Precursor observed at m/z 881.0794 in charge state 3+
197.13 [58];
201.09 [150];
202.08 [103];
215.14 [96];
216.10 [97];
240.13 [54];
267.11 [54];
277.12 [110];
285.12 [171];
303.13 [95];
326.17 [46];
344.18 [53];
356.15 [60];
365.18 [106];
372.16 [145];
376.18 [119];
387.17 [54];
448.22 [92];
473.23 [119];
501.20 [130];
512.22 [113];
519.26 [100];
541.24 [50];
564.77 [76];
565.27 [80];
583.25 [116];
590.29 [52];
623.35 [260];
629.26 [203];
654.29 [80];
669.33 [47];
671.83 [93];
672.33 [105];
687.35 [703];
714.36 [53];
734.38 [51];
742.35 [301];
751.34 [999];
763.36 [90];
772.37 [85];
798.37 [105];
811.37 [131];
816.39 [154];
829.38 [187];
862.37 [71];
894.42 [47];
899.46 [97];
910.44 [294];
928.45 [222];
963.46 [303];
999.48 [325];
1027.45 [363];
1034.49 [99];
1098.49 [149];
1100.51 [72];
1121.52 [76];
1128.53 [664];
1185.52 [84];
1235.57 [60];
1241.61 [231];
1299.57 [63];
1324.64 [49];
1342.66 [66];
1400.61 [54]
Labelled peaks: internal IT-H2O at 197.13 | internal AE at 201.09 | internal NS at 202.08 | internal IT at 215.14 | internal TN at 216.10 | internal HE at 267.11 | internal FE at 277.12 | internal TNS-H2O at 285.12 | internal TNS at 303.13 | y7-CH4SO++ at 344.18 | y3 at 365.18 | b3 at 372.16 | y7++ at 376.18 | internal PASM at 387.17 | b4 at 501.20 | y5-CH4SO at 519.26 | y10-NH3++ at 541.24 | b10++ at 564.77 | b10++ M+1 at 565.27 | y5 at 583.25 | y6-CH4SO at 590.29 | b5 at 629.26 | y6 at 654.29 | b12++ at 671.83 | b12++ M+1 at 672.33 | y7-CH4SO at 687.35 | b6 at 742.35 | y7 at 751.34 | b14-H2O++ at 763.36 | b14++ at 772.37 | b7-H2O at 811.37 | y8-CH4SO at 816.39 | b7 at 829.38 | y8-H2O at 862.37 | b8-H2O at 910.44 | b8 at 928.45 | y9-CH4SO at 963.46 | b9 at 999.48 | y9 at 1027.45 | y10-CH4SO at 1034.49 | y10 at 1098.49 | y11-CH4SO at 1121.52 | b10 at 1128.53 | y11 at 1185.52 | y12-CH4SO at 1235.57 | b11 at 1241.61 | y12 at 1299.57 | b12-H2O at 1324.64 | b12 at 1342.66 | y13 at 1400.61
Best candidate: AYHEQLSVAEITNSAFEPASMM(+15.99)AK
Confidence: 95%
Other candidates: AYHEQLSVAEITNSAFEPASM(+15.99)MAK (5%)
The fragments leave the site open.
Molecular formula: C114H177N29O39S2
Matched intensity: 87%
Bonds covered: 17 of 23
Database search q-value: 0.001
Measured neutral mass: 2640.216 Da
Order not shown by the fragments: A1-H3, F16-E17, S20-M21, M22-K24

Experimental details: Peptides were generated by digestion with trypsin. The spectra were recorded on Q Exactive.